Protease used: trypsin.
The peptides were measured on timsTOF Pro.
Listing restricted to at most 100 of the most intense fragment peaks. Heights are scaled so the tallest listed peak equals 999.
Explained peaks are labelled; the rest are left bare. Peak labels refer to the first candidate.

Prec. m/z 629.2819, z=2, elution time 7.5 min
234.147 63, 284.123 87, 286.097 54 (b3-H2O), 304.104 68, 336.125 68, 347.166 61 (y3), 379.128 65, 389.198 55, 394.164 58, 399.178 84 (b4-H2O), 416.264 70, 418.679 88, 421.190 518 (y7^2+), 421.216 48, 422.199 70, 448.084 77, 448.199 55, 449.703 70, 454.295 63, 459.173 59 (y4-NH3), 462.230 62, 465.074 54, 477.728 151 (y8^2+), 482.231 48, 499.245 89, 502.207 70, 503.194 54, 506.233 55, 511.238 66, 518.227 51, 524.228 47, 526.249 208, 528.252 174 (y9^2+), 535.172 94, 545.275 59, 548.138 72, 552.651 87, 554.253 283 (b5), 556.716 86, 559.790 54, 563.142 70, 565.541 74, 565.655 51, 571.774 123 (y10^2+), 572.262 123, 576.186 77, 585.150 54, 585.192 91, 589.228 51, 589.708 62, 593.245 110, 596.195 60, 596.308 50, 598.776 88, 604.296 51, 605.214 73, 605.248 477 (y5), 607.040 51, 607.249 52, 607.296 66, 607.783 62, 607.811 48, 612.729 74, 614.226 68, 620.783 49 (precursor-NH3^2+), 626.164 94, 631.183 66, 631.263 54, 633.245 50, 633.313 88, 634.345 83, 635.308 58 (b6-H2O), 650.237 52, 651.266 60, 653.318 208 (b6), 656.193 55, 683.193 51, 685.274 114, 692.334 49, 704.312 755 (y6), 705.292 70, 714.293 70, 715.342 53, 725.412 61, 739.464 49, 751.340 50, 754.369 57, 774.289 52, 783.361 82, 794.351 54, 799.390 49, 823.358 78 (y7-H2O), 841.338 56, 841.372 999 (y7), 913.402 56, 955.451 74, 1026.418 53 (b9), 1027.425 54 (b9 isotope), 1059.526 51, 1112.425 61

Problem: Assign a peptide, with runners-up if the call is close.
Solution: DSTIHVEEN[Deamidated]GR
Probability: 90%
Close rivals: none found